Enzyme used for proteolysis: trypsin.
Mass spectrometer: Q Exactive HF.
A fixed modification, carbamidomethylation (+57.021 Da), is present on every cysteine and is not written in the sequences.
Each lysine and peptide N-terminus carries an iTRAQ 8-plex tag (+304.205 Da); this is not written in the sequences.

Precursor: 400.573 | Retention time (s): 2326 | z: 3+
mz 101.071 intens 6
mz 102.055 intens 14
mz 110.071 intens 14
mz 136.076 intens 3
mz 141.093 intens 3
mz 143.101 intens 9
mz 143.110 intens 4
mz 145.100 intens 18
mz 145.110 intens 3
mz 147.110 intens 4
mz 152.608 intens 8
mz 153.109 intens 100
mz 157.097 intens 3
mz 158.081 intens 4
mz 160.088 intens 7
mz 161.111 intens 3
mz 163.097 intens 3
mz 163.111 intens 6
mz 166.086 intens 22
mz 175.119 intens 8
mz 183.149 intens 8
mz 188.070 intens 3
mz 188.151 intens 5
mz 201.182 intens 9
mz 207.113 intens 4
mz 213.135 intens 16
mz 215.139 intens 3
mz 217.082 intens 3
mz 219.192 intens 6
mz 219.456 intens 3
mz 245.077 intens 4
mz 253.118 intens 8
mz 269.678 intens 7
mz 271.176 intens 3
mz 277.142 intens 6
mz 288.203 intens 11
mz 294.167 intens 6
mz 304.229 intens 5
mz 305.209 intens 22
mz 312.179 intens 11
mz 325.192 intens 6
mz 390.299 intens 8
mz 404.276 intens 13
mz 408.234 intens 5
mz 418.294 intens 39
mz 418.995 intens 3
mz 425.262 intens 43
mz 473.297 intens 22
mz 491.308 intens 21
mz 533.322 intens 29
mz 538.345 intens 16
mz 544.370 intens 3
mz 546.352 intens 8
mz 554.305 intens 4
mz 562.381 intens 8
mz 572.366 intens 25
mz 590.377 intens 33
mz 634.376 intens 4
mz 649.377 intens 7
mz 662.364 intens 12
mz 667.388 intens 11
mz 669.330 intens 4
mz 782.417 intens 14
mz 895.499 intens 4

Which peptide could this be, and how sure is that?
VEEILHR [secure, 99%]

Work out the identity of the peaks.
* 425.262 = y3
* 533.322 = b2
* 538.345 = y4
* 213.135 = y3 2+
* 110.071 = Imm-H
* 102.055 = Imm-E
* 404.276 = b1
* 662.364 = b3
* 312.179 = y2
* 667.388 = y5
* 175.119 = y1
* 269.678 = y4 2+
* 649.377 = y5-H2O
* 294.167 = y2-H2O
* 325.192 = y5-H2O 2+
* 408.234 = y3-NH3
* 634.376 = a3